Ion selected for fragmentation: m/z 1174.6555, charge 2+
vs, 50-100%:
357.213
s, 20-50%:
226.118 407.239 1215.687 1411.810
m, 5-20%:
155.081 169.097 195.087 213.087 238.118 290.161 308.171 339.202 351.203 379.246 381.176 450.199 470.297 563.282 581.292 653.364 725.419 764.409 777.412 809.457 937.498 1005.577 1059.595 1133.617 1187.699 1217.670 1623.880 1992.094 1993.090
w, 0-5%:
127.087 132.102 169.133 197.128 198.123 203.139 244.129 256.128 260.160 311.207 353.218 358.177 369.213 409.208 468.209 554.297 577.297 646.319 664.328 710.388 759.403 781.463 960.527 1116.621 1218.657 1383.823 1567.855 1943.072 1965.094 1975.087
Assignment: HGLVPPYPVVGVPVPDPASLPGAL (confidence 0.99)
Molecular formula: C112H174N26O29 | Monoisotopic mass: 2347.2940 Da | Explained intensity: 82% | Cleavages seen: 15 of 23 | Protein: Reaction center protein M chain (THSYN_31130, A0A2K8UIS0) | Organism: Candidatus Thiodictyon
Annotated peaks: 357.213 (y4) | 1215.687 (b12) | 226.118 (int(PGA)) | 1411.810 (b14) | 407.239 (b4) | 155.081 (int(PG)) | 764.409 (b7) | 1993.090 (b20 M+1) | 381.176 (int(PDPA)) | 937.498 (y10) | 1133.617 (y12) | 238.118 (int(PAS-H2O)) | 581.292 (int(PDPASL)) | 1059.595 (b10) | 308.171 (b3) | 470.297 (y5) | 1992.094 (b20) | 725.419 (y8) | 290.161 (b3-H2O) | 653.364 (int(PPYPVV)) | 1623.880 (b16) | 195.087 (b2) | 379.246 (a4) | 169.097 (int(PA)) | 339.202 (y4-H2O) | 1187.699 (a12) | 213.087 (int(PD)) | 1116.621 (b11) | 256.128 (int(PAS)) | 203.139 (y2) | 358.177 (int(PPY)) | 960.527 (b9) | 369.213 (int(PASL)) | 409.208 (int(PVPD)) | 468.209 (int(PDPAS)) | 554.297 (int(PPYPV)) | 260.160 (y3) | 169.133 (int(VP-CO)) | 132.102 (y1) | 197.128 (int(VP)) | 353.218 (int(PVVG)) | 577.297 (int(PVPDPA)) | 127.087 (int(PG-CO))

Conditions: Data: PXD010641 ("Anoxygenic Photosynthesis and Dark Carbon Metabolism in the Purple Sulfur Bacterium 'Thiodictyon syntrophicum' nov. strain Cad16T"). Species of origin: Candidatus Thiodictyon syntrophicum str. Cad16. The sample: strain: Cad16T; genome: GCA_002813775.1; material: cells from in situ dialysis bag culture; medium: autotrophic Pfennig's medium II; setting: Lake Cadagno chemocline, in situ. The peptides come from proteins digested with trypsin. Instrument used: Q Exactive. Fragmentation used: HCD.